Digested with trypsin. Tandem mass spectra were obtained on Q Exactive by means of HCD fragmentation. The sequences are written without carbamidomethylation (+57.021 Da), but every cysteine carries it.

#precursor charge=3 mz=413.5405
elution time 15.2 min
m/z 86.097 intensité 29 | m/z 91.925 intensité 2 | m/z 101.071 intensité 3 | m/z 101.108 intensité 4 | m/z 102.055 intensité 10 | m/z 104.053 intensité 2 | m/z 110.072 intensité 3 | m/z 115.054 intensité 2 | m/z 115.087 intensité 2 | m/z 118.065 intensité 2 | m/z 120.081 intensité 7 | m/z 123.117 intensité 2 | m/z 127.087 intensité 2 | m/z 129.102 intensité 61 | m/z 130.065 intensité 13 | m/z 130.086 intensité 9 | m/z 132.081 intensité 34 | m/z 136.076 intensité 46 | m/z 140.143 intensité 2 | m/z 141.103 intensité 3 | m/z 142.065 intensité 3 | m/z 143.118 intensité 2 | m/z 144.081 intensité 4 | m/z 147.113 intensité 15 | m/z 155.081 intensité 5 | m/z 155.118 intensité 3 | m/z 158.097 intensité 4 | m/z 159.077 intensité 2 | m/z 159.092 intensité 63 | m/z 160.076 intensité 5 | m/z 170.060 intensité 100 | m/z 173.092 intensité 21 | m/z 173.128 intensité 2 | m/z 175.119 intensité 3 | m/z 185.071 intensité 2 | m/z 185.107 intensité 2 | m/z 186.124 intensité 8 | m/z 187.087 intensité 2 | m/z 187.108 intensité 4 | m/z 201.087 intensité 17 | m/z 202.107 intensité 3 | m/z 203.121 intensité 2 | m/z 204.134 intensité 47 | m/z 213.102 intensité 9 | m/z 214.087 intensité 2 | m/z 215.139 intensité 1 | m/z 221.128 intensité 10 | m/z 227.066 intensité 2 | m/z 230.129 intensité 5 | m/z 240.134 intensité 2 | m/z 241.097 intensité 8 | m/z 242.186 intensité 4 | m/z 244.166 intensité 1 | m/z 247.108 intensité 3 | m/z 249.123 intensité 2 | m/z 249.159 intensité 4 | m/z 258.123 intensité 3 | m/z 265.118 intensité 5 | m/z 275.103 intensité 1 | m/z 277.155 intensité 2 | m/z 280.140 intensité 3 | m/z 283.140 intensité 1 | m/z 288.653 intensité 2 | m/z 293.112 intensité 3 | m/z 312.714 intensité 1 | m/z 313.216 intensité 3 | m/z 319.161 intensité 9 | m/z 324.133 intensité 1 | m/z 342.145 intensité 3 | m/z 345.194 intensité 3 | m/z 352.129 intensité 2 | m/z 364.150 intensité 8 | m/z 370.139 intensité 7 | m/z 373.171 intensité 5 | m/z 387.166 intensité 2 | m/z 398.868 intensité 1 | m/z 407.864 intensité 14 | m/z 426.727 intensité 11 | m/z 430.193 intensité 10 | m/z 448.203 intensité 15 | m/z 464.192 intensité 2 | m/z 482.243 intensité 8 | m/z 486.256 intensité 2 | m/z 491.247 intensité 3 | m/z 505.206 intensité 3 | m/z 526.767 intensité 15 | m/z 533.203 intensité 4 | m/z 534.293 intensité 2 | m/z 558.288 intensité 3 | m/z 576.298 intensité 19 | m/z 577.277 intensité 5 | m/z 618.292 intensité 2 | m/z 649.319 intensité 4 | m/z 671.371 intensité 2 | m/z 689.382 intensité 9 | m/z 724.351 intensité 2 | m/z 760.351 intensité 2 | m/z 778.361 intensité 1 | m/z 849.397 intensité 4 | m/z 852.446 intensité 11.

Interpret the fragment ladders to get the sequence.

Precursor at m/z 413.5405 and 3+, hence neutral mass 1237.600 Da.

y ladder from the C-terminus, baseline water + proton = 19.018:
y1 147.113: +128.095 = K
y2 204.134: +57.021 = G
y3 319.161: +115.027 = D
y4 448.203: +129.042 = E
y5 576.298: +128.095 = K
y6 689.382: +113.084 = L/I
y7 852.446: +163.064 = Y
Taking the last y ion from MH+ leaves 386.16 = a stretch that the mass alone does not identify

b-ion ladder, read starting at the N-terminus, from a single proton (1.007):
b2 258.123: +257.116 = maybe A + W, or E + Q; order not shown
b3 387.166: +129.043 = E

Result: [257.116 Da]EYLKEDGK, incomplete where a mass is shown. L is written for L/I.

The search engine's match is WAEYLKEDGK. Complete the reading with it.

The gap of 257.116 is WA, calculated 257.116.
Its calculated mass is 1237.598 Da, and the precursor gives 1237.600.

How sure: very high, 99%
Identified fragments:
86.097,imm(L/I)
101.108,imm(K)
102.055,imm(E)
129.102,y1-H2O
130.086,y1-NH3
136.076,imm(Y)
147.113,y1
159.092,imm(W)
173.092,AE-CO internal
186.124,y2-H2O
187.108,y2-NH3
201.087,AE internal
204.134,y2
230.129,a2
242.186,LK internal
249.159,YL-CO internal
258.123,b2
265.118,EY-CO internal
275.103,EY-H2O internal
277.155,YL internal
280.140,y5-NH3++
288.653,y5++
293.112,EY internal
319.161,y3
345.194,y6++
364.150,AEY internal
373.171,KED internal
387.166,b3
407.864,prec-NH3+++
426.727,y7++
430.193,y4-H2O
448.203,y4
482.243,y8-H2O++
486.256,LKED internal
491.247,y8++
526.767,y9++
534.293,EYLK internal
558.288,y5-H2O
576.298,y5
671.371,y6-H2O
689.382,y6
852.446,y7